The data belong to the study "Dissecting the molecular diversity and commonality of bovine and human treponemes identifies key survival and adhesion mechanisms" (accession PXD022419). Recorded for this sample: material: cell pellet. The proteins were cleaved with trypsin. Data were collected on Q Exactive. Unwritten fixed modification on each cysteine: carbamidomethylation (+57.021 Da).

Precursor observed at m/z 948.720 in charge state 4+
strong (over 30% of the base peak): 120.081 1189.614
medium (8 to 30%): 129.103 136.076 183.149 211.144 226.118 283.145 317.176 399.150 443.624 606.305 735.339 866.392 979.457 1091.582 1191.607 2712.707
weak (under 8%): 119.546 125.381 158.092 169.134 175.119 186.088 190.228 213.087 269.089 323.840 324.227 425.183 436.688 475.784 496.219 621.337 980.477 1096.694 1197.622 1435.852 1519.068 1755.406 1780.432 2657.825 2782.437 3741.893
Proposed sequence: YFNAAGYDPEGDVPGLEKNPQNLLPIIMETAAGMR 60%
Marked peaks: y_1 175.119; y_6 606.305; y_7 735.339; y_8 866.392; y_9 979.457; y_11 1189.614; b_3 425.183; b_4 496.219; y_1-17 158.092; a_2 283.145; LP-28 internal 183.149; NA internal 186.088; LP internal 211.144; DP internal 213.087; PQ internal 226.118; LLP internal 324.227; DPEG internal 399.150; imm F 120.081; imm Y 136.076